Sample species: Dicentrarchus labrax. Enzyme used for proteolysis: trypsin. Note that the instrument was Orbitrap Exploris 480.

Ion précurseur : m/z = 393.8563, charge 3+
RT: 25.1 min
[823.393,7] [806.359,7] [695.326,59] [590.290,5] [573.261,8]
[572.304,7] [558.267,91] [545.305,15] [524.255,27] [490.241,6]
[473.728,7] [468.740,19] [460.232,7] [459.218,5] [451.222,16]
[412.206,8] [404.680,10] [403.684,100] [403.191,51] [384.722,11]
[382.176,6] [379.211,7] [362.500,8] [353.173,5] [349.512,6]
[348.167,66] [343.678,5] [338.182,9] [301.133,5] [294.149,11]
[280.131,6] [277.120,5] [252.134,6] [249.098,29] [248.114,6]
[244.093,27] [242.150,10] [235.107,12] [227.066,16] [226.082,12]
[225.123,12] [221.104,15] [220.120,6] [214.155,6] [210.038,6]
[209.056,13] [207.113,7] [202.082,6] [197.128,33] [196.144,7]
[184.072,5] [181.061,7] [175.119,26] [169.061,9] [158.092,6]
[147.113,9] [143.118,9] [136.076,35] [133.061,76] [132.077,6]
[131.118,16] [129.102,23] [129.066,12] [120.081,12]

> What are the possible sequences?
1. DQLQHYGYR: 0.99

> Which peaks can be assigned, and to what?
136.076 imm Y; 158.092 y1-NH3; 175.119 y1; 214.155 int. QL-CO; 226.082 b2-H2O; 227.066 b2-NH3; 242.150 int. QL; 244.093 b2; 338.182 y2; 348.167 y5^2+; 379.211 int. LQH; 403.684 y6-NH3^2+; 468.740 y7^2+; 524.255 y8-NH3^2+; 558.267 y4; 695.326 y5; 806.359 y6-NH3; 823.393 y6

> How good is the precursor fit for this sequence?
Calc. m/z 393.8562, error +0.2 ppm.

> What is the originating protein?
Sushi domain-containing protein (A0A8C4NNZ1), residues 626 to 634.

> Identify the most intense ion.
m/z: 403.684 | Ion: y6-NH3^2+ | Description: the last 6 residues (QHYGYR), charge 2+ after loss of ammonia

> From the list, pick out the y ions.
y1, y2, y4, y5, y6 and y7.